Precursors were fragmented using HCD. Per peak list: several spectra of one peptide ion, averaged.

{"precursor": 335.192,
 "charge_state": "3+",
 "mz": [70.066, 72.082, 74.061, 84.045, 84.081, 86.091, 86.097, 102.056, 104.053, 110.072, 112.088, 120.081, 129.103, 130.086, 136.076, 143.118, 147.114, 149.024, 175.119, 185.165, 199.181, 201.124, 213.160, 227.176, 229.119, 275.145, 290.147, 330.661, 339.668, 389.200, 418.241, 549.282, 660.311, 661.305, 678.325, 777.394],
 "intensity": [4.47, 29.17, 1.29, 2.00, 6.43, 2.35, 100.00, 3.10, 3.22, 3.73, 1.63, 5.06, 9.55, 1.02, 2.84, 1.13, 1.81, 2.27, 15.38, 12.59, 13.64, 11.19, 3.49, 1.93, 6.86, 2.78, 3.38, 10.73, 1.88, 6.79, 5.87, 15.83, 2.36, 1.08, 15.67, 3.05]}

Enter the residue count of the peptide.
8 amino acid residues.

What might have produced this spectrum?
1. LIVEMKDR - secure, 99%

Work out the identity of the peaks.
86.097 imm L/I | 72.082 imm V | 549.282 y4 | 678.325 y5 | 175.119 y1 | 199.181 a2 | 185.165 IV-CO internal | 201.124 VE-CO internal | 330.661 y5-H2O++ | 229.119 VE internal | 389.200 y6++ | 84.081 imm K-NH3 | 418.241 y3 | 213.160 IV internal | 290.147 y2 | 104.053 imm M | 102.056 imm E | 777.394 y6 | 275.145 y4++ | 660.311 y5-H2O | 84.045 imm E-H2O | 227.176 b2 | 339.668 y5++ | 112.088 imm R-NH3 | 661.305 y5-H2O isotope

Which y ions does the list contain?
y1, y2, y3, y4, y5 and y6.

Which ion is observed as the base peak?
The signal at m/z 86.097 corresponds to imm L/I, namely the immonium ion of leucine or isoleucine.

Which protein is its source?
Holliday junction branch migration complex subunit RuvA (ruvA, P0A809), residues 124 to 131.